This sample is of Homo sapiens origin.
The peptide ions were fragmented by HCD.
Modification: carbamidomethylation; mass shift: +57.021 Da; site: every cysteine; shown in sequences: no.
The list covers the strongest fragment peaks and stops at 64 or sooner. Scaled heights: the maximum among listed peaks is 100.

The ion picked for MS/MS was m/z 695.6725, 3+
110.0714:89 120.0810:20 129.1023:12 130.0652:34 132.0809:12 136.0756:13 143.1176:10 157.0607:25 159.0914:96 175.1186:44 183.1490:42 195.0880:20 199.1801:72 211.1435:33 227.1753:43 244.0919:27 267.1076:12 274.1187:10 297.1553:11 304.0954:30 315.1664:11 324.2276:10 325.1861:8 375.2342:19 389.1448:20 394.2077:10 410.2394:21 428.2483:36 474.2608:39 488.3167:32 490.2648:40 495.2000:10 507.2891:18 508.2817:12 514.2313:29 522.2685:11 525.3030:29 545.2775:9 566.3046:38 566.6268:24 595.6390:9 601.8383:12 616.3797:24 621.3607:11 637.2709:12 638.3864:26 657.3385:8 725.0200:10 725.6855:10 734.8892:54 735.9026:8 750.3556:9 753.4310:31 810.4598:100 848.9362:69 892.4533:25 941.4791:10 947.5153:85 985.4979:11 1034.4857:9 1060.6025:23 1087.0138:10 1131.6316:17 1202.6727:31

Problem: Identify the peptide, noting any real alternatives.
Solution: DWSPMHEAAIHGHQLSLR, 0.99

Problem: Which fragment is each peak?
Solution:
  110.0714 immonium H
  159.0914 immonium W
  175.1186 y1
  195.0880 int HG
  267.1076 int HE
  274.1187 a2
  375.2342 y3
  389.1448 b3
  474.2608 y8²⁺
  488.3167 y4
  495.2000 int PMHE
  601.8383 y11²⁺
  616.3797 y5
  637.2709 int PMHEAA
  734.8892 y13²⁺
  753.4310 y6
  810.4598 y7
  848.9362 y15²⁺
  892.4533 y16²⁺
  947.5153 y8
  985.4979 y17²⁺
  1060.6025 y9
  1131.6316 y10
  1202.6727 y11

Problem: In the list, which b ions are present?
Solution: b3.

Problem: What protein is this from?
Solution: Ankyrin repeat and SOCS box protein 9 (ASB9, Q96DX5), residues 36 to 53.